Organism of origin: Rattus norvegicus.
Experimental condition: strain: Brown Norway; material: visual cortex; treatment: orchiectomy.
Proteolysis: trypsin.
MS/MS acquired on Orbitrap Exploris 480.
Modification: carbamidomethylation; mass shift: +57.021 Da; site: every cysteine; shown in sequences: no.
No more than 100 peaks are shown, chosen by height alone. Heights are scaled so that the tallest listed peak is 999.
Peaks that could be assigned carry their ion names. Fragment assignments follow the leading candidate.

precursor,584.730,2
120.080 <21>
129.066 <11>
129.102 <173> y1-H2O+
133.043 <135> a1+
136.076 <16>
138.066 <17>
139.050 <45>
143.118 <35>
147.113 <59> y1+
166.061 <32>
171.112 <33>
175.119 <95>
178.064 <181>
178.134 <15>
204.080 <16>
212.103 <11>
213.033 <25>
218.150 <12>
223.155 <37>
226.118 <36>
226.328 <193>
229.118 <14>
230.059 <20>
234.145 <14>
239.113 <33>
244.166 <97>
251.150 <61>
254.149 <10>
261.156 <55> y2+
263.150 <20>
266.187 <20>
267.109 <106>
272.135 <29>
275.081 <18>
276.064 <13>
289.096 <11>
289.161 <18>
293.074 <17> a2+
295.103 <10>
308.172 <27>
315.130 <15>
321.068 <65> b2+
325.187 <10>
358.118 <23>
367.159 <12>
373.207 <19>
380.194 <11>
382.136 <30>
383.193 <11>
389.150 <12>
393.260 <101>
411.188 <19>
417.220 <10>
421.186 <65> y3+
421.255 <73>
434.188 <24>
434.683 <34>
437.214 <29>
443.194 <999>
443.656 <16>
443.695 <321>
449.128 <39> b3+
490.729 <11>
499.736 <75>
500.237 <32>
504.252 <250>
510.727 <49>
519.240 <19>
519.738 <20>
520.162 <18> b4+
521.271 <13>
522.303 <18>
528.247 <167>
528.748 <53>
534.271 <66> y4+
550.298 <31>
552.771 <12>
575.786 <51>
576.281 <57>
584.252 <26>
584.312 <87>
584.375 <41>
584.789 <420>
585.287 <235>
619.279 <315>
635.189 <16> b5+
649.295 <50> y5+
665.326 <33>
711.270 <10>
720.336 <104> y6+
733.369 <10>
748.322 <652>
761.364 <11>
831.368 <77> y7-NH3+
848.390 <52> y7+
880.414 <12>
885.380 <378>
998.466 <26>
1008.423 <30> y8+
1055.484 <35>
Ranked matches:
1) CCQADLCNK (90%)
Elemental formula: C43H73N15O17S3
Bond coverage: 8 of 8
Looks chimeric with: LGIHEDSQNR (2+, m/z 584.79): b2+ 171.112, y1+ 175.119, y2+ 289.161, y3+ 417.220, b4+ 421.255, y4+ 504.252, b5+ 550.298, y5+ 619.279, b6+ 665.326, y6+ 748.322, b8+ 880.414, y7+ 885.380, y8+ 998.466, y9+ 1055.484